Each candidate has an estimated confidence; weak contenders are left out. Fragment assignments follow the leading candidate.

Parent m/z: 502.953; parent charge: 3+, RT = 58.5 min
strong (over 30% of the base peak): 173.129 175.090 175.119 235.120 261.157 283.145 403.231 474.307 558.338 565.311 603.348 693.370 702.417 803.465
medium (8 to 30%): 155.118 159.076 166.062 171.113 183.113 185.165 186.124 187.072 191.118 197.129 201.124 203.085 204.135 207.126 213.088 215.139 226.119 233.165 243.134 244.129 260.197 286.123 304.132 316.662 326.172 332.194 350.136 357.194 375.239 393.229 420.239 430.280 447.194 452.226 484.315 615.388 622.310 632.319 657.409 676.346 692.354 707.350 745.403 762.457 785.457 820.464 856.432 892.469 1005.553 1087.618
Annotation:
261.16	y2
332.19	y3
403.23	y4
615.39	y6
762.46	y7
1087.62	y10
186.12	b2
420.24	b4
632.32	b6
316.66	b6(2+)
745.40	b7
892.47	b8
1005.55	b9
244.13	y2-NH3
Rank 1: GKPHPDIFIVAANK - 0.99
Formula: C70H111N19O18
Observed mass: 1505.837 Da
Residues whose order the peaks leave open: G1-K2, P3-H4, P5-D6, N13-K14

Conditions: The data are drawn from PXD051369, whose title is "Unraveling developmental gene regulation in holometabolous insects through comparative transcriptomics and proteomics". Sample: Bombyx mori. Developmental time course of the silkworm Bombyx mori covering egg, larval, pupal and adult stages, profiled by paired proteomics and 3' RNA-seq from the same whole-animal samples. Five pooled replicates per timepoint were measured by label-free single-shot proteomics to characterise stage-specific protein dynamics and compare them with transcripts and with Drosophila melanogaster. Sample details: material: whole animal; time: pupa, day 3 post-pupation; stage: pupa. Proteolysis was carried out with trypsin. Instrument: Orbitrap Exploris 480, HCD.